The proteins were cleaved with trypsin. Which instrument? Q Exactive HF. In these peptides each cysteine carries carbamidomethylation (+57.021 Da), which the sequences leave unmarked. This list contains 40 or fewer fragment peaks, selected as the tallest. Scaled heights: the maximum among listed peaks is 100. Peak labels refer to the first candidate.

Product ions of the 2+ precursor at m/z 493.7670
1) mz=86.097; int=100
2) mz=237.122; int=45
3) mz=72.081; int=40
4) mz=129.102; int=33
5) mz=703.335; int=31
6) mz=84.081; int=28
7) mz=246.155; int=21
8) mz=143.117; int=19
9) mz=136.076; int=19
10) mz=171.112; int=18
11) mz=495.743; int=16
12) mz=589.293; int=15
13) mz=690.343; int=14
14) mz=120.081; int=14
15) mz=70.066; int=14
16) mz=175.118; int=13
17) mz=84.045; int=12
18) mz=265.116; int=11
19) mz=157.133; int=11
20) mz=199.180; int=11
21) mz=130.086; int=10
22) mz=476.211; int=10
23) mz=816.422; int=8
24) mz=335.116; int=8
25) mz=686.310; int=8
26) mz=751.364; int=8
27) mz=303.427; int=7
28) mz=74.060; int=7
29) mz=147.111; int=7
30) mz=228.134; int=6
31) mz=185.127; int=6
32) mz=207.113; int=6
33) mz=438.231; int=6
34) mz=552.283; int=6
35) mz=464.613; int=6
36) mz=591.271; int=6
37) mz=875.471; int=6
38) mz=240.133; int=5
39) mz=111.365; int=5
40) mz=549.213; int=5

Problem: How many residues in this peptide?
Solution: It has 9 residues.

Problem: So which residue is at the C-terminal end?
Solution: That is arginine (R).

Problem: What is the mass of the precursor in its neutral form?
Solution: A neutral mass of 985.519 Da follows from (m/z − 1.00728) × 2.

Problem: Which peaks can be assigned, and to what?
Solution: 72.08 [immonium V] | 86.10 [immonium L/I] | 143.12 [a2] | 157.13 [internal AI-CO] | 171.11 [b2] | 175.12 [y1] | 185.13 [internal AI] | 228.13 [internal IN] | 246.16 [y2] | 476.21 [y4] | 589.29 [y5] | 686.31 [y6-NH3] | 703.34 [y6] | 816.42 [y7]

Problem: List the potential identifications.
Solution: VAINLDDAR
Confidence in the match: firm

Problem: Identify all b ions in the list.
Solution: b2.

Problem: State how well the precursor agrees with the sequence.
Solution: Error in ppm: +0.2 (calculated m/z 493.7669).

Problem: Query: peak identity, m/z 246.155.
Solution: The identity of the m/z 246.155 peak is y2: the last 2 residues (AR), charge 1+.

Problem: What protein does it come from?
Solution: Pyrrolidone-carboxylate peptidase (pcp, A0ABM5M421), residues 83 to 91.